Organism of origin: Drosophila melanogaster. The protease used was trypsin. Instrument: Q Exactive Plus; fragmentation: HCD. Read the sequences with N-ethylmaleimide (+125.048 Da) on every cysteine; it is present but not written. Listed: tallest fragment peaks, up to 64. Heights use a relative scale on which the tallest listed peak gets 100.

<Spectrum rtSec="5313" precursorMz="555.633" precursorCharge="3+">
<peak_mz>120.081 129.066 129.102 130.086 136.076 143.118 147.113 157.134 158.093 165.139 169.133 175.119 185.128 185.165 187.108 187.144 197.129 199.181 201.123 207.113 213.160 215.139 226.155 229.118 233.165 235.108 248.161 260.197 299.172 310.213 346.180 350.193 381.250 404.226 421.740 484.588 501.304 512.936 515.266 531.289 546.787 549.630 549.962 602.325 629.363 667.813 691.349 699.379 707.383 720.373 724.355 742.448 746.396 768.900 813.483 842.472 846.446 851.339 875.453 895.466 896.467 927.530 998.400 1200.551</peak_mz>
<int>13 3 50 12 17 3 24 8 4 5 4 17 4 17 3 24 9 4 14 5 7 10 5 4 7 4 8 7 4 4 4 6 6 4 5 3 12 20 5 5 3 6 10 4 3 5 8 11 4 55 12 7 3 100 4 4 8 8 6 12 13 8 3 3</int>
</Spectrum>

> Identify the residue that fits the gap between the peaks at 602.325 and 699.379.
Measured gap 97.054 versus residue mass 97.053: a match to proline (P).

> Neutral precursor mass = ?
By the relation M = (m/z − 1.00728) × 3, M is 1663.877 Da.

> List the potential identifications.
KPPRPQDFPALNER
Est. probability: 99%

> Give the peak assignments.
immonium F = 120.081, y1-NH3 = 158.093, y1 = 175.119, b2 = 226.155, y6 2+ = 350.193, y13 3+ = 512.936, y4 = 531.289, parent-H2O 3+ = 549.630, parent-NH3 3+ = 549.962, y5 = 602.325, int(PPRPQD) = 691.349, y6 = 699.379, y12 2+ = 720.373, y13 2+ = 768.900, y7 = 846.446
Another precursor seems to contribute: LANALQPGSIK [z=2] - y1 = 147.113, b2 = 185.128, y2 = 260.197, b3 = 299.172, y5 = 501.304, y6 = 629.363, y7 = 742.448, y8 = 813.483, y9 = 927.530